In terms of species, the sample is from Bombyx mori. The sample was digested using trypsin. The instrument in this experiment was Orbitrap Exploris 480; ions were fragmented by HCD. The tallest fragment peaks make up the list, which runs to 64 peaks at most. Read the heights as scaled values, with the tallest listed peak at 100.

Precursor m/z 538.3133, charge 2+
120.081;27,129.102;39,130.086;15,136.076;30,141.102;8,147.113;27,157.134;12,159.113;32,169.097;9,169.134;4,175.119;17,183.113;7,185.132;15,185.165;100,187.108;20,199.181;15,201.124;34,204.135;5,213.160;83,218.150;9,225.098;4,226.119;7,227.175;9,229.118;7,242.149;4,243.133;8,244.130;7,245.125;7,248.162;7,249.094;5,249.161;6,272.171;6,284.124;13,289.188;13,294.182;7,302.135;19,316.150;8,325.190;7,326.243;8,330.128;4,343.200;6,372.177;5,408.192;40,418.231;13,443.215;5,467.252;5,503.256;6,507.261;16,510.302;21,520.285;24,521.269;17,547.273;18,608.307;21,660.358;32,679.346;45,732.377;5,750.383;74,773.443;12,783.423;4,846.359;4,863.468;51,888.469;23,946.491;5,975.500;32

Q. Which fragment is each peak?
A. y1+ = 147.113 | y2+ = 248.162 | y3+ = 408.192 | y4+ = 507.261 | y5+ = 608.307 | y6+ = 679.346 | y7+ = 750.383 | y8+ = 863.468 | b2+ = 213.160 | b3+ = 326.243 | y1-H2O+ = 129.102 | y1-NH3+ = 130.086 | y7-H2O+ = 732.377 | a2+ = 185.165 | int TV-H2O = 183.113 | int LI-CO = 199.181 | int TV = 201.124 | int AAT-H2O = 226.119 | int LI = 227.175 | int AAT = 244.130 | int AATV = 343.200

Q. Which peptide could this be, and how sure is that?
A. VLIAATVC(+57.02)TK, probability 99%

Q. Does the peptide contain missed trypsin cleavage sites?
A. The peptide contains none.